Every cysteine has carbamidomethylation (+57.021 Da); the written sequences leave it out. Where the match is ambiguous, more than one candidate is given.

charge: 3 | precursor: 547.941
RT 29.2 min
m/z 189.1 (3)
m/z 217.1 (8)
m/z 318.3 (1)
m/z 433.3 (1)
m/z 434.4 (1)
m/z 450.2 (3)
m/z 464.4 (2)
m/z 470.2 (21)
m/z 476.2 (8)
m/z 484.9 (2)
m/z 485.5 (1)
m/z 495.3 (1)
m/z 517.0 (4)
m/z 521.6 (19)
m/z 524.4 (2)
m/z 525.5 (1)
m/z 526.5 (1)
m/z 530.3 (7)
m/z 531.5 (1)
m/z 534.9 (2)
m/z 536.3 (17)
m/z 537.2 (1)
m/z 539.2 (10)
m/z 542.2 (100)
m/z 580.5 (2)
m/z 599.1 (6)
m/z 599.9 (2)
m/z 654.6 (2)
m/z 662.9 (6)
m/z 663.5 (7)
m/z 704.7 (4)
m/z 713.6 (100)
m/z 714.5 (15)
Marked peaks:
542.2 precursor-H2O+++
713.6 y12++
217.1 b2
599.1 y10++
662.9 y11++
189.1 a2
Top candidate: SETQDITAELEHIR
Confidence: 90%
Mods: none | Matched intensity: 61% | Backbone bonds with an ion: 3 of 13 | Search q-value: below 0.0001 | Stretches of unproven order: S1-E2, D5-R14

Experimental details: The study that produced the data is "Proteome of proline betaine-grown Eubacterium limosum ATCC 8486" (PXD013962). The sample analysed here came from Eubacterium limosum. Sample conditions: strain: ATCC 8486; material: cells; medium: defined medium with 50 mM proline betaine; treatment: growth substrate proline betaine. Proteolysis was carried out with trypsin. The instrument was Orbitrap Fusion. Fragment tolerance: 0.5 m/z.